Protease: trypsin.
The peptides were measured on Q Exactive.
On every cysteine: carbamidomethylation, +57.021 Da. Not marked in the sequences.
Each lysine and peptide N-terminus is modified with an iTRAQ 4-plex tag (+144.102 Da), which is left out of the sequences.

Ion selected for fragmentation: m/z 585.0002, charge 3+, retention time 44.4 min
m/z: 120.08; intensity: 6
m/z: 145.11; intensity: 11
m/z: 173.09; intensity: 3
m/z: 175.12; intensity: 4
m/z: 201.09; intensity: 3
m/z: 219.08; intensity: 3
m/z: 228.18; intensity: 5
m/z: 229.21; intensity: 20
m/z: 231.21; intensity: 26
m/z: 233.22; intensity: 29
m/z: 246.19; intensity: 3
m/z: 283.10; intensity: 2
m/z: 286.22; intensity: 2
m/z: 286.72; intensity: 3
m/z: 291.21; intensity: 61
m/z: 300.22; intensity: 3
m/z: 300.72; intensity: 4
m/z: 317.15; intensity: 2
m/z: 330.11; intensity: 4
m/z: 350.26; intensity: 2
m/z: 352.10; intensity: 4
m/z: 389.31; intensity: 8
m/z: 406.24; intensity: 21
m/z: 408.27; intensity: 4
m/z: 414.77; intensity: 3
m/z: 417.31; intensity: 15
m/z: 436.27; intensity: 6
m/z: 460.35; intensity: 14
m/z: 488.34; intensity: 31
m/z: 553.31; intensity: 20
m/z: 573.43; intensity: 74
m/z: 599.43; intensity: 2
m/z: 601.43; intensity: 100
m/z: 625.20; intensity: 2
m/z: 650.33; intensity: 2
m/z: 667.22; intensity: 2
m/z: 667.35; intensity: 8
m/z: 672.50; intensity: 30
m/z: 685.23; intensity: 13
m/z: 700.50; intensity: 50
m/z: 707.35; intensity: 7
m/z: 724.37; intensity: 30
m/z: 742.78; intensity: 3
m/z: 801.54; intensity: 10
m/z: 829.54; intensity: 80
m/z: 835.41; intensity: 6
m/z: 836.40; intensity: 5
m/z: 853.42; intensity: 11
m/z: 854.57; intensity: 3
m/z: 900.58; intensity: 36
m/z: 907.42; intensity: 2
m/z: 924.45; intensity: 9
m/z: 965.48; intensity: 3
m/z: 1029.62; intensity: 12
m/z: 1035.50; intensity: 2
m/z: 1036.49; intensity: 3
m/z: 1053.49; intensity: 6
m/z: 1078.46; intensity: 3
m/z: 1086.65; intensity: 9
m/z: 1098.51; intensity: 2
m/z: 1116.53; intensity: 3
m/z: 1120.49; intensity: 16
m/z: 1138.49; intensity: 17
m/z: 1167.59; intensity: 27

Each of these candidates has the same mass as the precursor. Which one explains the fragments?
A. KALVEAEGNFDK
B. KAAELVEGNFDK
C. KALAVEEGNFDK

Option A, KALVEAEGNFDK. Ion types: b and y; matched: 16 for A, 11 for B and 12 for C.

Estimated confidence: 99%
Fragment assignments:
ion	m/z
F immonium	120.08
whole tag	145.11
int EA-CO	173.09
int EA	201.09
y1+	291.21
a1+	389.31
y2+	406.24
b1+	417.31
a2+	460.35
b2+	488.34
y3+	553.31
a3+	573.43
b3+	601.43
y4-NH3+	650.33
y4+	667.35
a4+	672.50
b4+	700.50
y5-NH3+	707.35
y5+	724.37
a5+	801.54
b5+	829.54
y6-H2O+	835.41
y6+	853.42
b6+	900.58
y7-NH3+	907.42
y7+	924.45
b7+	1029.62
y8-H2O+	1035.50
y8+	1053.49
b8+	1086.65